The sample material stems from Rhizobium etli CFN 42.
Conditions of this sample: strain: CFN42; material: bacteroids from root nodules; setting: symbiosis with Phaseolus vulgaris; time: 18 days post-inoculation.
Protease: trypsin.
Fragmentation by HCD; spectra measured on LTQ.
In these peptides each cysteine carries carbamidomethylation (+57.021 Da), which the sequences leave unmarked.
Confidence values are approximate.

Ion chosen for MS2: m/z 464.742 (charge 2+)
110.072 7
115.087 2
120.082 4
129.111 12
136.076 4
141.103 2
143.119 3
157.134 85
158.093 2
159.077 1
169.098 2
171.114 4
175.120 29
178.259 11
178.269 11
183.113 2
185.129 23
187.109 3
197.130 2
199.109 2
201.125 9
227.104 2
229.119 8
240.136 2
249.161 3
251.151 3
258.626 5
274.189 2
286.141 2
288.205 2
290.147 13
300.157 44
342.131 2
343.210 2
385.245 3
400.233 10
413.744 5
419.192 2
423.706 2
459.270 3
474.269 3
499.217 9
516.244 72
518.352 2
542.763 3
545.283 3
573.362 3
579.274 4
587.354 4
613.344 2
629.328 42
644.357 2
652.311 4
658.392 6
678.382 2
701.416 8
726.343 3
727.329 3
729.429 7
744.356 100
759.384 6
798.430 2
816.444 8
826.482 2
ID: AIDLPEDR [99%]
Elemental formula: C39H65N11O15 | Matched intensity: 72% | Cleavages seen: 6 of 7 | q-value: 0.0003 | Organism: Rhizobium etli | Precursor neutral mass: 927.469 Da
Assignments: y6 (744.356); a2 (157.134); y4 (516.244); b3 (300.157); y5 (629.328); y1 (175.120); b2 (185.129); y2 (290.147); y4-NH3 (499.217); internal-ID-CO (201.125); internal-ID (229.119); y4(2+) (258.626); y6-H2O (726.343); y6-NH3 (727.329); internal-PE-CO (199.109); internal-PE (227.104); y3 (419.192); y1-NH3 (158.093); internal-PED (342.131)